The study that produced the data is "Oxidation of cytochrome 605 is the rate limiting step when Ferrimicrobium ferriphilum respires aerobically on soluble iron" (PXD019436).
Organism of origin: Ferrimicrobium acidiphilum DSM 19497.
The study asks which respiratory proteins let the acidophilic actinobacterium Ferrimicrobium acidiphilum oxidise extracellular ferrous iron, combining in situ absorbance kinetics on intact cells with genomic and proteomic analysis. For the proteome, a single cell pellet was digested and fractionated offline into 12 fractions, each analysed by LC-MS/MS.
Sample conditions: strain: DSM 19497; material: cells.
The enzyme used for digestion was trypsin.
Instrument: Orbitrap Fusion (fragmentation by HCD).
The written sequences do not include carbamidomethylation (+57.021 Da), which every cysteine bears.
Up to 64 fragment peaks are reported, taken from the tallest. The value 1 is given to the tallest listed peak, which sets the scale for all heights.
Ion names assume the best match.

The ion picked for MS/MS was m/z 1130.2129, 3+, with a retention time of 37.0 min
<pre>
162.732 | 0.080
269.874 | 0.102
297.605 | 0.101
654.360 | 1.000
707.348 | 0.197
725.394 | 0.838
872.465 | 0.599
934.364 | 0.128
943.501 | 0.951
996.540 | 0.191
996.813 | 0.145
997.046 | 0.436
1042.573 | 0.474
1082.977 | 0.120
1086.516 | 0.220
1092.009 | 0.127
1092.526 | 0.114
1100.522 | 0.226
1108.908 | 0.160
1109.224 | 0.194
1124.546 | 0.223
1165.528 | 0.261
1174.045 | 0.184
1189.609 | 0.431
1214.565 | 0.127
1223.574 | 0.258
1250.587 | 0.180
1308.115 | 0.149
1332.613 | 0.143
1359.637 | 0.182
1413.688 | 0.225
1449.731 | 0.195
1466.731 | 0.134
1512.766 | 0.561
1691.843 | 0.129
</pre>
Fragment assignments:
y6 654.360
y9 943.501
y7 725.394
y8 872.465
b15 1512.766
y10 1042.573
y11 1189.609
b22-NH3(2+) 1165.528
b23(2+) 1223.574
b21(2+) 1100.522
b14 1413.688
parent-NH3(3+) 1124.546
b14(2+) 707.348
b22(2+) 1174.045
b26-NH3(2+) 1359.637
b24-NH3(2+) 1250.587
y24(2+) 1308.115
b25(2+) 1332.613
b21-NH3(2+) 1092.009
b23-H2O(2+) 1214.565
Peptide candidates:
* TGTAQTTLTSHSNIVGQSDNWM(ox)VAFAPAQNPK (good, 90%)
PTMs: oxidation on M22 | Elemental formula: C145H226N42O50S | Theoretical neutral mass: 3387.6154 Da | Error: +0.4 ppm | From protein: Penicillin-binding protein A (pbpA, A0A0D8FUB7) | Precursor neutral mass: 3387.617 Da | Residues the ladder does not order: T1-L8, T9-I14, G16-W21, P27-K32